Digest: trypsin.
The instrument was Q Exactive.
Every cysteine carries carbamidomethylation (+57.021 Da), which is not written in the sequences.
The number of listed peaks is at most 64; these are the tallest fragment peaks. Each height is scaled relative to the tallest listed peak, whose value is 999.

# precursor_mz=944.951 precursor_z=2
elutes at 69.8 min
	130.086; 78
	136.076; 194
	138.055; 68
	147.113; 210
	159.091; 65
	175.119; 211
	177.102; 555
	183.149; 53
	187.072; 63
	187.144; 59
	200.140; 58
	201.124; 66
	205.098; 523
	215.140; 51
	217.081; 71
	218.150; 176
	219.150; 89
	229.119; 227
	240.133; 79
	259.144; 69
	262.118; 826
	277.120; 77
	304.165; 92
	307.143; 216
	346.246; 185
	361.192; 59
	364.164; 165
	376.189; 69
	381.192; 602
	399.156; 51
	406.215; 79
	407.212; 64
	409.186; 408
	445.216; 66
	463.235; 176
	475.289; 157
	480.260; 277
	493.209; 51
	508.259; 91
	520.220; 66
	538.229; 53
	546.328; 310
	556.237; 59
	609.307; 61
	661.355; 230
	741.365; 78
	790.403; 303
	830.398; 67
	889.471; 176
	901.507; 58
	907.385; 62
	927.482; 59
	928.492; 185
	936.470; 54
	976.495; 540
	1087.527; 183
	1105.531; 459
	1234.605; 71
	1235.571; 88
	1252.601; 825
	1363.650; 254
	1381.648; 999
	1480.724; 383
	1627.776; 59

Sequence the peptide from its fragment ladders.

For the precursor at m/z 944.951 in charge state 2+, the neutral mass is 1887.887 Da.

For the y series, read from the C-terminus and start from water plus a proton (19.018):
y1 147.113: +128.095 = K
y2 218.150: +71.037 = A
y3 346.246: +128.096 = K
y4 475.289: +129.043 = E
y5 546.328: +71.039 = A
y6 661.355: +115.027 = D
y7 790.403: +129.048 = E
y8 889.471: +99.068 = V
y9 976.495: +87.024 = S
y10 1105.531: +129.036 = E
y11 1252.601: +147.070 = F
y12 1381.648: +129.047 = E
y13 1480.724: +99.076 = V
y14 1627.776: +147.052 = F
Step from the final y ion to the whole peptide (MH+): 261.12 = maybe F + N; order not shown

Reading from the N-terminal end, the b series starts at a proton (1.007):
b2 205.098: +204.091 = maybe F + G; order not shown
b3 262.118: +57.020 = G
b4 409.186: +147.068 = F
b5 508.259: +99.073 = V

From these steps alone: [204.091]GFVEFESVEDAEKAK.

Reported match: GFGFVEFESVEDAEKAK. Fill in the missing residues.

GF accounts for the 204.091 gap (calc. 204.090).
The peptide's calculated mass is 1887.889 Da.

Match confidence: secure, 99%
Annotated peaks: 147.113: y1, 218.150: y2, 346.246: y3, 475.289: y4, 546.328: y5, 661.355: y6, 790.403: y7, 889.471: y8, 976.495: y9, 1105.531: y10, 1252.601: y11, 1381.648: y12, 1480.724: y13, 1627.776: y14, 205.098: b2, 262.118: b3, 409.186: b4, 508.259: b5, 130.086: y1-NH3, 200.140: y2-H2O, 201.124: y2-NH3, 1087.527: y10-H2O, 1234.605: y11-H2O, 1235.571: y11-NH3, 1363.650: y12-H2O, 177.102: a2, 381.192: a4, 480.260: a5, 187.072: int DA, 217.081: int ES, 229.119: int VE, 277.120: int EF, 304.165: int GFV, 376.189: int FVE